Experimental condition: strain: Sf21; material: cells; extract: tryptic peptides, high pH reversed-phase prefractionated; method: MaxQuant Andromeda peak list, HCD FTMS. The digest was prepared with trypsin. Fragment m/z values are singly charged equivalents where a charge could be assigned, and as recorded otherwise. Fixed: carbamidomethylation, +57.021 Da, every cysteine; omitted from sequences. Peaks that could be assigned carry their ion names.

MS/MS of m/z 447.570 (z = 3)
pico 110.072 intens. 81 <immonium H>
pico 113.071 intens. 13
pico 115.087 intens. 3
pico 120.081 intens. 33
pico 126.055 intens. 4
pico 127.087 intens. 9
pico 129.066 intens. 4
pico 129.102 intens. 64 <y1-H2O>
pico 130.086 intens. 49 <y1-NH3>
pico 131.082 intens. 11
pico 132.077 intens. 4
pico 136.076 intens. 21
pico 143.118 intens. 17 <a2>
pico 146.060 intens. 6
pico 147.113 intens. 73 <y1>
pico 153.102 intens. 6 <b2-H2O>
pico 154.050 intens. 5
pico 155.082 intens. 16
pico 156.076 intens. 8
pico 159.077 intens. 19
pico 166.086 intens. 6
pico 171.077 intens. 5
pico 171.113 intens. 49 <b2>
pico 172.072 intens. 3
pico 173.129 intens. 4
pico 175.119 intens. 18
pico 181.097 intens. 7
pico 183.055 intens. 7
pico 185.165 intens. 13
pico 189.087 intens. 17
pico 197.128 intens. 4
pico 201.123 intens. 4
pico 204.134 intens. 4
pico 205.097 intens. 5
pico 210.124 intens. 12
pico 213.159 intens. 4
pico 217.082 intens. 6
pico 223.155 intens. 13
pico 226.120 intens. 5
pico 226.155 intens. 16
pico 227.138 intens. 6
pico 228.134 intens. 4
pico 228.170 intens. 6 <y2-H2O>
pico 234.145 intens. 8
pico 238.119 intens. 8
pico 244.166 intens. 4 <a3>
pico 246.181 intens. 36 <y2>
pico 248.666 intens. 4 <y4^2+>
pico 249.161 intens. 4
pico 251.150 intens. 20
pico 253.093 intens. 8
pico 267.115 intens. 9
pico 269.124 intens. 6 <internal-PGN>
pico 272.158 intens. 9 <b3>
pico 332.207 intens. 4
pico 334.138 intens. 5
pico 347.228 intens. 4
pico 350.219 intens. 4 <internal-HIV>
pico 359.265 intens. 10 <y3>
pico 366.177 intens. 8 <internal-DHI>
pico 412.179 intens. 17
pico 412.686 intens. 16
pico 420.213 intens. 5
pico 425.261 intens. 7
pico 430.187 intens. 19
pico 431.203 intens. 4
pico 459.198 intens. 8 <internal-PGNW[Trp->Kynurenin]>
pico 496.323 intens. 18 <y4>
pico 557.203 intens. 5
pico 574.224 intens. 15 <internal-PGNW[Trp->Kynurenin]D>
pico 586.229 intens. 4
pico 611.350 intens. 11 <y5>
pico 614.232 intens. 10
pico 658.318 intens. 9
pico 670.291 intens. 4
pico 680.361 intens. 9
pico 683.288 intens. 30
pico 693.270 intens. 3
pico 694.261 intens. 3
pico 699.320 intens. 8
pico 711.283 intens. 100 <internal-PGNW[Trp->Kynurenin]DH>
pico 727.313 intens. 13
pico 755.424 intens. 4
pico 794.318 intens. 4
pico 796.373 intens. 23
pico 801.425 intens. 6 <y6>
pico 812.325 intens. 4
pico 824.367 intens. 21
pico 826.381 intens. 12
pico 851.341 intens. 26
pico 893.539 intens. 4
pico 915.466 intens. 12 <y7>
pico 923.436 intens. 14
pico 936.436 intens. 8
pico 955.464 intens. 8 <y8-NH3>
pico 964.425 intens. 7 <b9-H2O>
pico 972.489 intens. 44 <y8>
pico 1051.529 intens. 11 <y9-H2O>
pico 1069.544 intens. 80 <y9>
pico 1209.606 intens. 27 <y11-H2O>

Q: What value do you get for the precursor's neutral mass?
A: In daltons, 1339.688, from (m/z − 1.00728) × 3.

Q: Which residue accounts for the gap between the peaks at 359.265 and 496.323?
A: The gap equals 137.058 and corresponds to histidine (H), which has a residue mass of 137.059.

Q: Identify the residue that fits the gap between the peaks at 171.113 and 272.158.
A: Subtraction gives 101.045, which matches the residue mass of threonine (T) (101.048).

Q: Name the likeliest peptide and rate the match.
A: LGTPGNW[Trp->Kynurenin]DHIVK
ID confidence: 90%

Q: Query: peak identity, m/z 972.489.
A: m/z 972.489 = y8; the last 8 residues (GNWDHIVK), charge 1+.

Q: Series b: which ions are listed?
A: b2 and b3.

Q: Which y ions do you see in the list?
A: y1, y2, y3, y4, y5, y6, y7, y8 and y9.

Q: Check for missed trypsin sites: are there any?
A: No.